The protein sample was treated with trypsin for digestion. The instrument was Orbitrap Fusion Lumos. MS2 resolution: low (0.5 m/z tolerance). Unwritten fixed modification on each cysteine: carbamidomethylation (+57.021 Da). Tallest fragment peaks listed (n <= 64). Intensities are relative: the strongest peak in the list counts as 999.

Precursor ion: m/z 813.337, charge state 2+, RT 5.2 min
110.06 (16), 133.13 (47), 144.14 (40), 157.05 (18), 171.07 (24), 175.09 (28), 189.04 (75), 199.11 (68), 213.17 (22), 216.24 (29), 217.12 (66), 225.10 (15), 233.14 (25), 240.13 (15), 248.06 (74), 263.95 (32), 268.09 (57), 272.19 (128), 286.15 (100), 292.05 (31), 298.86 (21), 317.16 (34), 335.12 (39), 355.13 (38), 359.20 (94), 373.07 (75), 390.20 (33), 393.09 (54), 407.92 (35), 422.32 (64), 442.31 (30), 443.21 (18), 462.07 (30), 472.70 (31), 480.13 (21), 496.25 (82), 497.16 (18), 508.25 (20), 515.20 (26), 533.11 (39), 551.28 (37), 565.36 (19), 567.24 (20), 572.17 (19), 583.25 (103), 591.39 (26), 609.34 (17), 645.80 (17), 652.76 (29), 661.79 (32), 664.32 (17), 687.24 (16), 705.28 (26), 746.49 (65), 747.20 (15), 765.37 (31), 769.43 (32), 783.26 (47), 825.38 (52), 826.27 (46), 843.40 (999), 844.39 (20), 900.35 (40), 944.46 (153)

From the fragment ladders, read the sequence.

Precursor record: m/z 813.337 | charge 2+ | neutral mass 1624.659 Da.

y series read C-terminus first; origin at water plus a proton (19.018):
y1 175.09: +156.07 = R
y2 272.19: +97.10 = P
y3 359.20: +87.01 = S
y4 496.25: +137.05 = H
y5 583.25: +87.00 = S
y6 746.49: +163.24 = Y
y7 843.40: +96.91 = P
y8 944.46: +101.06 = T
Between the last y ion and the whole peptide (MH+): 681.21 = a stretch of undetermined residues

b series, N-terminal end first, starting from the mass of a proton (1.007):
b2 217.12: +216.11 = maybe D + T, or E + S; order not shown
b 551.28: +334.16 = a stretch of undetermined residues
b 783.26: +231.98 = maybe M + T; order not shown

Given the precursor mass, the b ion at 551.28 and the y ion at 944.46 break bonds that are 130.93 apart: M

That gives [gap 216.11][gap 334.16]MTPYSHSPR; these steps do not settle the rest.

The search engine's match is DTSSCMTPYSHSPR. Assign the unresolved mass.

216.11: DT, 216.075 by calculation
334.16: SSC(cam), 334.095 by calculation
Peptide mass: 1624.661 Da (calculated).

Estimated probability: 0.99
Peak annotations:
175.09 → y1
272.19 → y2
359.20 → y3
496.25 → y4
583.25 → y5
746.49 → y6
843.40 → y7
422.32 → y7 2+
944.46 → y8
472.70 → y8 2+
661.79 → y11 2+
705.28 → y12 2+
217.12 → b2
551.28 → b5
783.26 → b7
825.38 → y7-H2O
199.11 → b2-H2O
286.15 → b3-H2O
373.07 → b4-H2O
533.11 → b5-H2O
189.04 → a2
110.06 → imm. H
497.16 → y4 isotope
844.39 → y7 isotope